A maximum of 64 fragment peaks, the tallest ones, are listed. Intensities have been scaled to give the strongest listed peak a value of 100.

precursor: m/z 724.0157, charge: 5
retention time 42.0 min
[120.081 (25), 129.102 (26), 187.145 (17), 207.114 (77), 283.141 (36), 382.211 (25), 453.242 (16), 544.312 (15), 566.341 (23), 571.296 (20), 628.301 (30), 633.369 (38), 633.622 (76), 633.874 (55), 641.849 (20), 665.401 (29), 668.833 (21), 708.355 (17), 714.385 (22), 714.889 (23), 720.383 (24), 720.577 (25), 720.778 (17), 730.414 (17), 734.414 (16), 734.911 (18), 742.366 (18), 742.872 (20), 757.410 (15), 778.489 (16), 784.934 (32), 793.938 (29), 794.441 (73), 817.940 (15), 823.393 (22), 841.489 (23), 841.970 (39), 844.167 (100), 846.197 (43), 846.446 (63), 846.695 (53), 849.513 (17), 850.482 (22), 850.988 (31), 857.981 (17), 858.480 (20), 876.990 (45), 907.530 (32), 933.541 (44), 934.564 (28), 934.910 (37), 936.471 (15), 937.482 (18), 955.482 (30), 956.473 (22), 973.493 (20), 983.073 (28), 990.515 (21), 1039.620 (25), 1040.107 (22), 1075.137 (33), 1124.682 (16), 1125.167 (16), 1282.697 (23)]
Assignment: ITTVDNIDTIPGQVALVIALTGKPGHYGVKPTAQK (confidence 0.90)
PTMs: none; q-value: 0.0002; Observed mass: 3615.042 Da; Order not fixed by the main ion series: I1-I7, D8-T9, P11-Q13, G22-K23, P24-K30, P31-K35
Annotation: y1-18 (129.102), a2 (187.145), internal-PGQ (283.141), internal-PGQV (382.211), y5 (544.312), y12^2 (641.849), y14^2 (734.414), y14^2+i (734.911), b7 (757.410), y15^2 (784.934), y16^2 (841.489), y25^3 (844.167), y17^2 (876.990), y18^2 (933.541), b9-18 (955.482), b9-17 (956.473), b9 (973.493), y19^2 (983.073), y20^2 (1039.620), y21^2 (1075.137), y22^2 (1124.682), y12 (1282.697)

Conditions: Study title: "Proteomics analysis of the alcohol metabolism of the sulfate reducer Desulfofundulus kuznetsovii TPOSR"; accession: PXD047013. The sample was taken from Desulfofundulus sp. TPOSR. Conditions of this sample: strain: TPOSR (DSM 110707); genome: GCF_011393055.1; material: cells; treatment: lactate (20 mM) as electron donor; time: mid-exponential phase. Digestion: trypsin. Fragment spectra were generated by HCD and measured on Orbitrap Exploris 480.